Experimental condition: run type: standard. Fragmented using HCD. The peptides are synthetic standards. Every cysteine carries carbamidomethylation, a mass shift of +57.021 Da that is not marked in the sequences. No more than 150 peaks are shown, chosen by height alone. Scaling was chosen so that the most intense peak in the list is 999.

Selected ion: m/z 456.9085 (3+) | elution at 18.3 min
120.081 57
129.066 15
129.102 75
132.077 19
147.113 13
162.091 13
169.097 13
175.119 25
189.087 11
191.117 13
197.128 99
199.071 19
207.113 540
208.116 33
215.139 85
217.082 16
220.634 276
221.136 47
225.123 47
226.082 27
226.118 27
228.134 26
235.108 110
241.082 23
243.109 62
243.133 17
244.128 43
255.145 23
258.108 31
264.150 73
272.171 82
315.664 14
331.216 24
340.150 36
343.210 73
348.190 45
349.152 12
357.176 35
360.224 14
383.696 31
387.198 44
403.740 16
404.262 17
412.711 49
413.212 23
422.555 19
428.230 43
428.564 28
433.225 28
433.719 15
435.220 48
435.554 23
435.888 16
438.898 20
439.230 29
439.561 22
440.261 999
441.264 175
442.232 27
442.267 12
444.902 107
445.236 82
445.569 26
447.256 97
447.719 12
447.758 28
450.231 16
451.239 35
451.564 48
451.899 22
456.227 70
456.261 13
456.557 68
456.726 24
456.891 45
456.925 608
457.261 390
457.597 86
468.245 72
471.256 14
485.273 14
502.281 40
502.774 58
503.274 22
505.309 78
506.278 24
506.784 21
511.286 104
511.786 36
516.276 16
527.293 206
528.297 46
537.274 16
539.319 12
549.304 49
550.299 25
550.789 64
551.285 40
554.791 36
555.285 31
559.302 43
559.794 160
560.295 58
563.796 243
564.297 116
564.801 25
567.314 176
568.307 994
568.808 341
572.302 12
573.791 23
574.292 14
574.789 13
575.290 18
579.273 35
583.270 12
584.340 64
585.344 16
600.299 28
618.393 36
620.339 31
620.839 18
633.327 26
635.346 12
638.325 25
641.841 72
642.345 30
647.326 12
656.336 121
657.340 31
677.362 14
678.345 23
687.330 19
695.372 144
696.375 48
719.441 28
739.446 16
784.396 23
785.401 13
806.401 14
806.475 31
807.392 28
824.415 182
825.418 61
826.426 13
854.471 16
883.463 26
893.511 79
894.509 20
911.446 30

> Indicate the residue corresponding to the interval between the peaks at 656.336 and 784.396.
Delta = 128.060; match: glutamine (Q) (residue mass 128.059).

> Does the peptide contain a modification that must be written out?
No.

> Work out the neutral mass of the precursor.
By the relation M = (m/z − 1.00728) × 3, M is 1367.704 Da.

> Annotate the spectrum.
- 175.12: y1
- 272.17: y2
- 343.21: y3
- 440.26: y4
- 220.63: y4 2+
- 527.29: y5
- 264.15: y5 2+
- 656.34: y6
- 784.40: y7
- 883.46: y8
- 442.23: y8 2+
- 506.28: y9 2+
- 563.80: y10 2+
- 620.34: y11 2+
- 243.13: b2
- 255.15: y2-NH3
- 638.33: y6-H2O
- 383.70: y7-H2O 2+
- 433.23: y8-H2O 2+
- 433.72: y8-NH3 2+
- 554.79: y10-H2O 2+
- 555.29: y10-NH3 2+
- 225.12: b2-H2O
- 340.15: b3-H2O
- 468.25: b4-H2O
- 567.31: b5-H2O
- 695.37: b6-H2O
- 348.19: b6-H2O 2+
- 824.42: b7-H2O
- 412.71: b7-H2O 2+
- 911.45: b8-H2O
- 215.14: a2
- 169.10: int(PA)
- 189.09: int(ES-CO)
- 199.07: int(ES-H2O)
- 217.08: int(ES)
- 228.13: int(VQ)
- 244.13: int(DK)
- 258.11: int(QE)
- 357.18: int(VQE)
- 471.26: int(DKVQ)
- 485.27: int(KVQE)
- 221.14: y4 2+ isotope
- 413.21: b7-H2O 2+ isotope
- 441.26: y4 isotope
- 442.27: y4 2nd isotope
- 506.78: y9 2+ isotope
- 528.30: y5 isotope
- 564.30: y10 2+ isotope
- 564.80: y10 2+ 2nd isotope
- 620.84: y11 2+ isotope
- 657.34: y6 isotope
- 696.38: b6-H2O isotope
- 785.40: y7 isotope
- 825.42: b7-H2O isotope
- 826.43: b7-H2O 2nd isotope

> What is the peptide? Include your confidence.
ELDKVQESPAPR [99%]

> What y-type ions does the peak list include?
y1, y2, y3, y4, y5, y6, y7, y8, y9, y10 and y11.

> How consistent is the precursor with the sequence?
With a calculated m/z of 456.9088, the error comes to -0.6 ppm.